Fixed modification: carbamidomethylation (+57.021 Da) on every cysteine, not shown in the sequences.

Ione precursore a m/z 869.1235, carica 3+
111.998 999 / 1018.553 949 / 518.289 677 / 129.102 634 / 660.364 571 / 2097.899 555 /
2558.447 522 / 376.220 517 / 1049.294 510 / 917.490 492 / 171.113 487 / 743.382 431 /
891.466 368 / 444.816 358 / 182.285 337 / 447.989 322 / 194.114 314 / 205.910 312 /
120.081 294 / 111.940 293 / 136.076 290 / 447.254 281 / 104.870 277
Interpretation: SKDEIGILGTTINNMTSGLAAAAAASK
Confidence: good
Elemental formula: C109H189N31O40S
Monoisotopic mass: 2604.3429 Da
Matched intensity: 42%
Bond coverage: 7 of 26
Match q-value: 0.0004
Protein match: HAMP domain-containing protein (TPE_0358, S6A7X7)
Precursor neutral mass: 2604.349 Da
Stretches of unproven order: S1-I7, L8-M15, S17-L19, A24-K27
Fragment matches: 376.220 = y(4); 447.254 = y(5); 518.289 = y(6); 660.364 = y(8); 917.490 = y(11); 1018.553 = y(12); 743.382 = b(7); 129.102 = y(1)-H2O

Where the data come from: Sample conditions: organism: Treponema pedis; material: cell pellet. The peptides come from proteins digested with trypsin. Mass spectrometer: Q Exactive.